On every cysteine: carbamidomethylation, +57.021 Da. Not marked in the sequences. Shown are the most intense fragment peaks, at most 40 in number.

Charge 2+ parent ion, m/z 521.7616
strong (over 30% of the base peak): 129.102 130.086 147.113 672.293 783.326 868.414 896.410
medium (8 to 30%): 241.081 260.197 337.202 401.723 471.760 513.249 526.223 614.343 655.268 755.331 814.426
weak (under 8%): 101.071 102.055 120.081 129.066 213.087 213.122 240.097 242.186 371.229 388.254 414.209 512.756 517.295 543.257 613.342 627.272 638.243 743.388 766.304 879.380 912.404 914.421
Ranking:
1) [Gln->pyro-Glu]-QEEREQIK, probability 0.99
Theoretical neutral mass: 1041.5091 Da | Precursor error: -0.4 ppm | Share of listed intensity explained: 83% | Cleavages seen: 6 of 7 | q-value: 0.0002 | Source protein: Keratin, type II cytoskeletal 7 (Krt7, Q9DCV7) | Position in protein: 83-90 | Observed mass: 1041.509 Da
Marked peaks:
Imm-Q 101.071
Imm-E 102.055
y1-H2O 129.102
y1-NH3 130.086
y1 147.113
a2 213.087
b2 241.081
y2-H2O 242.186
y2 260.197
y5++ 337.202
y3-NH3 371.229
y3 388.254
y6++ 401.723
internal-REQ 414.209
p-H2O++ 512.756
p-NH3++ 513.249
y4 517.295
b4 526.223
a5 627.272
b5-NH3 638.243
b5 655.268
a6 755.331
b6-NH3 766.304
b6 783.326
a7 868.414
b7-NH3 879.380
b7 896.410

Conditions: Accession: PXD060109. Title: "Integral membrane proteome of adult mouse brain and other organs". Biological source: Mus musculus. The sample: genotype: wild type; material: bladder; extract: integral membrane fraction (carbonate-extracted); time: adult. Digestion: trypsin.